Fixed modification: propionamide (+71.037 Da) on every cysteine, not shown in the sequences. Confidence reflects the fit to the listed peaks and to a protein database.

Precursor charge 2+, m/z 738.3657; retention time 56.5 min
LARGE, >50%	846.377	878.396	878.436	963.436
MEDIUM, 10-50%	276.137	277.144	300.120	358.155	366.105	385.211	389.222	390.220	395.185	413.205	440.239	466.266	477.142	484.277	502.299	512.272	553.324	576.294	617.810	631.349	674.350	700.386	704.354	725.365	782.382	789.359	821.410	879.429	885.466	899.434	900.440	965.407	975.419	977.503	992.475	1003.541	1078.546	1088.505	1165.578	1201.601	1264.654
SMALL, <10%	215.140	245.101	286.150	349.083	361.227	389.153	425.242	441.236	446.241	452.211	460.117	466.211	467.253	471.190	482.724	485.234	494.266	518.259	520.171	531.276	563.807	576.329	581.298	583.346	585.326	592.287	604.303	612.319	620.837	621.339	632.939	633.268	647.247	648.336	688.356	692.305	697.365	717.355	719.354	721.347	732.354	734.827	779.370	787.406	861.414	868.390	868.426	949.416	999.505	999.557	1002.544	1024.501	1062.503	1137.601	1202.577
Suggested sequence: GALDQLCGAGGLCR (very likely, 90%)
Chemical formula: C59H102N20O20S2 | Monoisotopic mass: 1474.7021 Da | Precursor mass error: +10.0 ppm | Intensity explained: 10% | Bond coverage: 4 of 13 | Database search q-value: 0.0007 | Protein: Laminin subunit alpha-5 (LAMA5, O15230) | Protein positions: 638-651 | Protein's organism: Homo sapiens
Assigned peaks: 485.234 [b5]; 576.294 [y5]; 581.298 [b6-NH3]; 704.354 [y7]; 878.396 [y8]; 900.440 [b9]
Probable second peptide in the scan: FQLLEGPPESM(+15.99)GR/2 at m/z 738.87, with 276.137 [b2]; 389.222 [b3]; 466.211 [y4]; 631.349 [b5]; 692.305 [y6]; 789.359 [y7]; 846.377 [y8]; 975.419 [y9]; 1088.505 [y10]

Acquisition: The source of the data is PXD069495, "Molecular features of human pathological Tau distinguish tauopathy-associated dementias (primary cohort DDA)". Taxonomy: Homo sapiens. Sample conditions: material: cerebral cortex; clinical group: Alzheimer disease; extract: sarkosyl-insoluble fraction. The protease here was trypsin. Measurements were performed with timsTOF Pro as the instrument.